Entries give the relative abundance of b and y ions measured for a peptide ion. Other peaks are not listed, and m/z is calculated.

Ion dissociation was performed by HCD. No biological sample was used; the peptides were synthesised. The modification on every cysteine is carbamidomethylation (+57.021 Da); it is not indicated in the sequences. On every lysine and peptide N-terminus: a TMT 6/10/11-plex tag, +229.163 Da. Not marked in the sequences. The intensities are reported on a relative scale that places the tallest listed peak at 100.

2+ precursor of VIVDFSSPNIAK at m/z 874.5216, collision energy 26
329.24	64	b1
376.28	39	y1
442.32	59	b2
447.31	33	y2
541.39	45	b3
560.40	8	y3
656.42	100	b4
674.44	4	y4
710.41	1	y11 2+
771.49	70	y5
803.49	29	b5
858.52	31	y6
890.52	28	b6
945.56	36	y7
977.55	42	b7
1092.63	77	y8
1188.65	9	b9
1207.65	44	y9
1301.73	14	b10
1306.72	42	y10
1372.77	16	b11
1419.80	44	y11

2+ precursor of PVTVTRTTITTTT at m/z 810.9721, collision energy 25
221.11	13	y2
322.16	6	y3
423.21	8	y4
426.29	21	b2
442.28	6	b6 2+
492.81	4	b7 2+
527.34	9	b3
543.33	7	b8 2+
599.87	20	b9 2+
626.41	9	b4
650.40	27	b10 2+
700.92	48	b11 2+
727.46	5	b5
751.44	100	b12 2+
894.49	3	y8
995.54	6	y9
1094.61	5	y10
1195.65	9	y11
1198.74	9	b9
1294.72	3	y12
1299.78	4	b10

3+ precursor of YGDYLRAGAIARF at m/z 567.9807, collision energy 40
166.09	19	y1
322.19	11	y2
393.22	11	y3
431.26	3	y8 2+
450.26	8	b2
487.80	4	y9 2+
499.27	14	b6 2+
506.31	6	y4
563.30	9	b8 2+
565.28	100	b3
569.33	46	y10 2+
577.35	4	y5
598.82	32	b9 2+
634.37	22	y6
655.35	27	y12 2+
690.88	17	b11 2+
705.40	31	y7
728.35	38	b4
841.43	7	b5
1125.59	2	b8